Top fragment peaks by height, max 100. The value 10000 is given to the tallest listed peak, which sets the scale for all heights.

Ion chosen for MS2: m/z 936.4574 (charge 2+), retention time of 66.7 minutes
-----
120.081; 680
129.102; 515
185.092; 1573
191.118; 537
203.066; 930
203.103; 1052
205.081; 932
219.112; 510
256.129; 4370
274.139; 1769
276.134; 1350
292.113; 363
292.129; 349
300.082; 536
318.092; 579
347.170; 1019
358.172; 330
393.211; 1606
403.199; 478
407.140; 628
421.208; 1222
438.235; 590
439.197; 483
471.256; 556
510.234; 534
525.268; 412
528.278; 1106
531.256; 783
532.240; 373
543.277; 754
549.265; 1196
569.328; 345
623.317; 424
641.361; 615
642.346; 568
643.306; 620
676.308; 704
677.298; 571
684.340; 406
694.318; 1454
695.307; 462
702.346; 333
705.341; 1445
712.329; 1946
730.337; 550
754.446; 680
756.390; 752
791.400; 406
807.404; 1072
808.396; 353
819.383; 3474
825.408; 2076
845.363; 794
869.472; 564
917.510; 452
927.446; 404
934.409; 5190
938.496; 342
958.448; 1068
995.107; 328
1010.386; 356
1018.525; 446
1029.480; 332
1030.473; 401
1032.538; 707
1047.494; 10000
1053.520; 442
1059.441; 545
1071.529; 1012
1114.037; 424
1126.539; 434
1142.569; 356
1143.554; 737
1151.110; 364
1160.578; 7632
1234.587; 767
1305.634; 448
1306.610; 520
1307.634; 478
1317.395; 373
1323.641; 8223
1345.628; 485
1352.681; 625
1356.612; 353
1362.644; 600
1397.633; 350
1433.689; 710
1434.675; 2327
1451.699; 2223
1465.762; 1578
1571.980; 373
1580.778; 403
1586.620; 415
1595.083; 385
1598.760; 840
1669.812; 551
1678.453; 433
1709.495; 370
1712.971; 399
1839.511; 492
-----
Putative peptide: TTAFQYIIDNKGIDSDA (confidence 99%)
Theoretical neutral mass: 1870.8949 Da | Share of listed intensity explained: 76% | Cleavages seen: 13 of 16 | Organism: Homo sapiens
Labelled peaks: 120.081 is Imm-F, 185.092 is b2-H2O, 191.118 is int. AF-CO, 203.066 is int. DS, 203.103 is b2, 205.081 is y2, 219.112 is int. AF, 256.129 is b3-H2O, 274.139 is b3, 276.134 is int. FQ, 292.113 is y3, 292.129 is int. QY, 300.082 is int. DSD-H2O, 318.092 is int. DSD, 347.170 is int. AFQ, 358.172 is int. DNK, 393.211 is a4, 403.199 is b4-H2O, 407.140 is y4, 421.208 is b4, 439.197 is int. FQY, 471.256 is int. IDNK, 510.234 is int. AFQY, 531.256 is b5-H2O, 532.240 is b5-NH3, 549.265 is b5, 694.318 is b6-H2O, 695.307 is b6-NH3, 705.341 is y7, 712.329 is b6, 807.404 is b7-H2O, 819.383 is y8, 825.408 is b7, 927.446 is precursor-H2O 2+, 934.409 is y9, 938.496 is b8, 1029.480 is y10-H2O, 1030.473 is y10-NH3, 1047.494 is y10, 1053.520 is b9, 1142.569 is y11-H2O, 1143.554 is y11-NH3, 1160.578 is y11, 1305.634 is y12-H2O, 1306.610 is y12-NH3, 1323.641 is y12, 1352.681 is b12, 1433.689 is y13-H2O, 1434.675 is y13-NH3, 1451.699 is y13, 1465.762 is b13, 1598.760 is y14, 1669.812 is y15

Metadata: Organism: Homo sapiens. Sample details: strain: C8166; material: T cell line cells; treatment: uninfected; extract: HLA class I-bound peptides (W6/32 immunoprecipitation). Undigested sample; no protease applied. Instrument of acquisition: Orbitrap Fusion Lumos.